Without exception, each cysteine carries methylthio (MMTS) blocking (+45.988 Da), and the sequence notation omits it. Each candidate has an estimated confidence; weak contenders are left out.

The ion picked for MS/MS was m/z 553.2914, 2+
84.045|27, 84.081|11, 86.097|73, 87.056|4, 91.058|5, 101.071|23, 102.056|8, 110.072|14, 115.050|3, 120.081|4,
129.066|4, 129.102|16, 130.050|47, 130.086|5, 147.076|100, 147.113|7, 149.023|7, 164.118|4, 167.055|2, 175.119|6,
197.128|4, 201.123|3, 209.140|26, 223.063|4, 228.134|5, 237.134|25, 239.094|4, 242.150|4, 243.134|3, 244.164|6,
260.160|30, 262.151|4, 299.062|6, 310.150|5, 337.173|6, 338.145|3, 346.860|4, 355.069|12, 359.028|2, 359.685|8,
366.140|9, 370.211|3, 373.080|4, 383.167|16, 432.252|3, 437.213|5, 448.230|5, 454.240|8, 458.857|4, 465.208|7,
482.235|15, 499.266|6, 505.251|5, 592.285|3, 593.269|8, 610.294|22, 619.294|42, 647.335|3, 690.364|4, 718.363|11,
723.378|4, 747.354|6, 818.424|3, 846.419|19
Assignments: y(1)+ at 147.076, y(2)+ at 260.160, b(2)+ at 237.134, b(5)+ at 448.230, b(6)+ at 505.251, b(7)+ at 619.294, b(7)++ at 310.150, b(8)+ at 718.363, b(8)++ at 359.685, b(9)+ at 846.419, y(1)-H2O+ at 129.066, y(1)-NH3+ at 130.050, y(2)-H2O+ at 242.150, y(2)-NH3+ at 243.134, a(2)+ at 209.140, a(8)+ at 690.364, a(9)+ at 818.424, internal-GG at 115.050, internal-VP at 197.128, internal-VQ at 228.134, internal-PGGGN at 383.167, internal-PGGGNV at 482.235, imm Q-NH3 at 84.045, imm L/I at 86.097, imm N at 87.056, imm Q at 101.071, imm H at 110.072
Peptide: HVPGGGNVQIQ 99%
Molecular formula: C47H76N16O15
Mass error: +0.6 ppm
Matched intensity: 70%
Bonds covered: 7 of 10
Protein match: Microtubule-associated protein 4 (MAP4, P27816)
Position in protein: 1016-1026
Taxon: Homo sapiens
Precursor neutral mass: 1104.568 Da
Peptide ends: one end was not made by the enzyme

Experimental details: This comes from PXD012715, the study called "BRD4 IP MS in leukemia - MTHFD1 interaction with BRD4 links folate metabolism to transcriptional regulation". Material from Homo sapiens was analysed. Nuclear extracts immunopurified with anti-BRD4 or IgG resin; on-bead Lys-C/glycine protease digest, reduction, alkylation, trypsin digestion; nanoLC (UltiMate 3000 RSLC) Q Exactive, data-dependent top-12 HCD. Recorded for this sample: material: nuclear extract of leukemia cells; extract: BRD4 immunopurification, on-bead digest. The digesting enzyme was trypsin. Fragment spectra were generated by HCD and measured on Q Exactive.